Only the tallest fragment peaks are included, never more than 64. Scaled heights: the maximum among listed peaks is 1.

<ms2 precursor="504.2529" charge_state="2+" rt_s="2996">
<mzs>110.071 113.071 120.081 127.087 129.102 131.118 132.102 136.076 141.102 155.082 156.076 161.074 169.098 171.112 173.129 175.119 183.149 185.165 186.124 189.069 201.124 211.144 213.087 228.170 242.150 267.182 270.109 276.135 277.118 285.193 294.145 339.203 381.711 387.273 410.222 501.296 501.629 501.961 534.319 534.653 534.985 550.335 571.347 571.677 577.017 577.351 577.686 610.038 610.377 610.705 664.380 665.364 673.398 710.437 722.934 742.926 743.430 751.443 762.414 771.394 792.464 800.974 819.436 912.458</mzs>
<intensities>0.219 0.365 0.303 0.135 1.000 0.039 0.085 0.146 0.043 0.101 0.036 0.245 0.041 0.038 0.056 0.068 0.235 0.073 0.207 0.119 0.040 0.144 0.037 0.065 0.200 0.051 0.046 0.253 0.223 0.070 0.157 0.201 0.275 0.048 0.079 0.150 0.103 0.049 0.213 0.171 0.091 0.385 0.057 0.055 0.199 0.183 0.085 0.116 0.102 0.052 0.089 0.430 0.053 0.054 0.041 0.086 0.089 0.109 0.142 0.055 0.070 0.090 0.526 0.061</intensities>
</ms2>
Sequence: GMGPDYRVL
Reliability: secure, 99%
Not ruled out: nothing close
Mods: none
Bonds covered: 6 of 8
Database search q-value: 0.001
Source protein: Proteasome subunit alpha type-2 (PSMA2, P25787)
Position in protein: 78-86
Organism: Homo sapiens
Precursor neutral mass: 1006.491 Da
Order not shown by the fragments: G1-M2, R7-V8
Ions assigned: y7 at 819.436, y5 at 665.364, y4 at 550.335, y6(2+) at 381.711, a2 at 161.074, imm. Y at 136.076, y6 at 762.414, b2 at 189.069, y1 at 132.102, y7(2+) at 410.222, y3 at 387.273, GPD internal at 270.109

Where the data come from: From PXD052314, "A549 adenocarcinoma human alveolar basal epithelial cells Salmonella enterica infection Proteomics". The study's record names Escherichia coli and Homo sapiens. Conditions of this sample: strain: A549; material: cells. No protease step here; the peptides were measured undigested. MS2 spectra: HCD, acquired on Orbitrap Exploris 480.